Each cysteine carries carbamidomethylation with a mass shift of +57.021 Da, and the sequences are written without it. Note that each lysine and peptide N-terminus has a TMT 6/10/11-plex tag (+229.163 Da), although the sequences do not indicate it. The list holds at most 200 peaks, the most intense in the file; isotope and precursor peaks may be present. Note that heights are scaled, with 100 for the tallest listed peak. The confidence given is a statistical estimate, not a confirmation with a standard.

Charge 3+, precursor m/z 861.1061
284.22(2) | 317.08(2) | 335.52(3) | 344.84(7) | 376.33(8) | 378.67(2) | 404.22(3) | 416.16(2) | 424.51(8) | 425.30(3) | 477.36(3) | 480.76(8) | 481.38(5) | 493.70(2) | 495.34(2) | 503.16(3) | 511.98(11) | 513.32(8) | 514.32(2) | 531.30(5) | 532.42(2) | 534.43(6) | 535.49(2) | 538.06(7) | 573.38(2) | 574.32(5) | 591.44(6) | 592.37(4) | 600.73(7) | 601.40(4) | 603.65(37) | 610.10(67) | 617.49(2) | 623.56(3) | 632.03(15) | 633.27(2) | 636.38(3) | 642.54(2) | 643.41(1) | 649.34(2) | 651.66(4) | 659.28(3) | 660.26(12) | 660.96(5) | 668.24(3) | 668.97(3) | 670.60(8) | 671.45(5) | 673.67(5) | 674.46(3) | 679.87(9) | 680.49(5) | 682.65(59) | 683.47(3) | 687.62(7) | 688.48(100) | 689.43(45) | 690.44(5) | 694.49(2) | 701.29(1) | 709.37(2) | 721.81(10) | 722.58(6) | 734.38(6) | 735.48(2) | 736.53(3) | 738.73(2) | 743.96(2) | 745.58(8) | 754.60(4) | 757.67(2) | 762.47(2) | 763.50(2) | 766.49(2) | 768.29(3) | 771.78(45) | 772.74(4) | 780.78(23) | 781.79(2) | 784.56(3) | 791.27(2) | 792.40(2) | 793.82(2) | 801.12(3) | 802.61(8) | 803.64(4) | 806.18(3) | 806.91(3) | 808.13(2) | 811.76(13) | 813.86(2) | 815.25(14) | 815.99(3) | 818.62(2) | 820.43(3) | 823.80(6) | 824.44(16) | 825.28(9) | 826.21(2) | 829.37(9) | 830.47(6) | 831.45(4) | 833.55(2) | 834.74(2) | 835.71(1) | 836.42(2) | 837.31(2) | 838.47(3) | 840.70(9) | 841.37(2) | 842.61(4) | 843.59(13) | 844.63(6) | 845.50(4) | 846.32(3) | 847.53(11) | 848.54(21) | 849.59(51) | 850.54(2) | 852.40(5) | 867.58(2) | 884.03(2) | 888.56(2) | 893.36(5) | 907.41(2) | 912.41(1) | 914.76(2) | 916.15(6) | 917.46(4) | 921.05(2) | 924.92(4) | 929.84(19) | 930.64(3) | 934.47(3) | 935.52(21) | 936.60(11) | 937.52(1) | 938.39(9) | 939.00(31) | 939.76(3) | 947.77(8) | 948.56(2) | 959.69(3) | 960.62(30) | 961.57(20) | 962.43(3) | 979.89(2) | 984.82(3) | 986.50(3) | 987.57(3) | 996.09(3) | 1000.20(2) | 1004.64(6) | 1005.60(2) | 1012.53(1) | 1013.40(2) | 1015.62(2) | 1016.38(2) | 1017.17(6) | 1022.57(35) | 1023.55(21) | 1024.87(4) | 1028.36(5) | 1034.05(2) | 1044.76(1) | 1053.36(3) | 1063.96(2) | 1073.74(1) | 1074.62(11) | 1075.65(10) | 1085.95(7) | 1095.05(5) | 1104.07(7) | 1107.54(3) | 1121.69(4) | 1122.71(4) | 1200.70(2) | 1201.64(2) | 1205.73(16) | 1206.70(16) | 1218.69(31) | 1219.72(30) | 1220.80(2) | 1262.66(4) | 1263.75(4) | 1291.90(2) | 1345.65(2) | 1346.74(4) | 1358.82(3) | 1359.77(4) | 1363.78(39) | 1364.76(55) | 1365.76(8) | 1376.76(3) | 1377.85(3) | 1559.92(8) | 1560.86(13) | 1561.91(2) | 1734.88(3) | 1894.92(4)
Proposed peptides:
#1 CALCLINMGTPVSSCPGGTK, 0.99
Calculated monoisotopic mass: 2580.2938 Da | Share of listed intensity explained: 52% | Backbone bonds with an ion: 16 of 19 | Protein match: GATOR2 complex protein MIOS (MIOS, Q9NXC5) | Protein's organism: Homo sapiens | Precursor neutral mass: 2580.296 Da | Order not shown by the fragments: C1-C4
Fragment annotation: y1 376.33, y2 477.36, b6++ 480.76, y8++ 511.98, y3 534.43, y3 M+1 535.49, y4 591.44, b8++ 603.65, y10++ 610.10, b9++ 632.03, y11++ 660.26, y12-H2O++ 679.87, b10++ 682.65, y5 688.48, y5 M+1 689.43, b4 734.38, b4 M+1 735.48, b12-H2O++ 771.78, b12++ 780.78, y14++ 811.76, b13-H2O++ 815.25, b5 847.53, y6 848.54, y7 935.52, y7 M+1 936.60, b6 960.62, b6 M+1 961.57, y8 1022.57, y8 M+1 1023.55, b7 1074.62, y9 1121.69, b8 1205.73, y10 1218.69, y10 M+1 1219.72, b9 1262.66, b9 M+1 1263.75, b10 1363.78, y12 1376.76, b12 1559.92, y15 1734.88

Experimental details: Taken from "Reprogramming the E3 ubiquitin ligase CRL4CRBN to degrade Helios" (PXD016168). Sampled organism(s): Homo sapiens. The sample: run type: fraction series; strain: Jurkat; material: cells; health: T-cell acute lymphoblastic leukemia cell line; time: 4 hours; tmt channels: vehicle (DMSO) x3, ALV1 1 µM, ALV2 1 µM; fraction: 11. The digestion used trypsin. The peptide ions were fragmented by CID; the mass spectrometer was Orbitrap Fusion Lumos. Low-resolution MS/MS; allow 0.5 m/z on fragment masses.